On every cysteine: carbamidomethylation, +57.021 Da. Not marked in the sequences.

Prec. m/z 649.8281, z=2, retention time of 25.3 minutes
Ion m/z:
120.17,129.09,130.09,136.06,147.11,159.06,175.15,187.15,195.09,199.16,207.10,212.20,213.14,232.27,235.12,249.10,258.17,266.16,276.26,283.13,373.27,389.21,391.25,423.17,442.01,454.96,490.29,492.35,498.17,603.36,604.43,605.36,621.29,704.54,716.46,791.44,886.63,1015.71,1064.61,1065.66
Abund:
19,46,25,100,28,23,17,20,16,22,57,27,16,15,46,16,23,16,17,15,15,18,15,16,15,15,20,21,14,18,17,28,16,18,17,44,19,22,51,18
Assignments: 147.11 = y1+ +K, 276.26 = y2+ +E, 492.35 = y4+ +TD, 605.36 = y5+ +L, 704.54 = y6+ +V, 791.44 = y7+ +S, 1064.61 = y10+ +SSV, 235.12 = b2+ +YA, 129.09 = y1-H2O+, 258.17 = y2-H2O+, 373.27 = y3-H2O+, 490.29 = b5-H2O+, 207.10 = a2+, 391.25 = y3+ or b4-H2O+, 1065.66 = y10+ iso1
Peptide call: YASSVSVLTDEK
Reliability: 0.99
Modified residues: none
Molecular formula: C56H91N13O22
Calculated mass: 1297.6402 Da
Explained intensity: 46%
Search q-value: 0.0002
Protein match: Tryptophan biosynthesis protein TrpCF (trpC, P57366)
Neutral mass: 1297.642 Da
Order not fixed by the main ion series: Y1-A2, S3-V5, T9-D10

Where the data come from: Source species: Buchnera aphidicola str. APS (Acyrthosiphon pisum). Buchnera cells isolated from pea aphids, lysed (lysozyme, EDTA, Triton, DNase), pH 10, 5000g spins, 30,000g pellet in TET buffer; SDS-PAGE bands excised; C18 nanoLC-MS/MS on Orbitrap Fusion, HCD; SEQUEST/Proteome Discoverer. The sample: strain: APS (symbiont of Acyrthosiphon pisum); material: Buchnera cells isolated from pea aphids; host: Acyrthosiphon pisum line LSR1, 4th instar. The digest was prepared with trypsin. These spectra were measured on Orbitrap Fusion. Fragment tolerance: 0.5 m/z.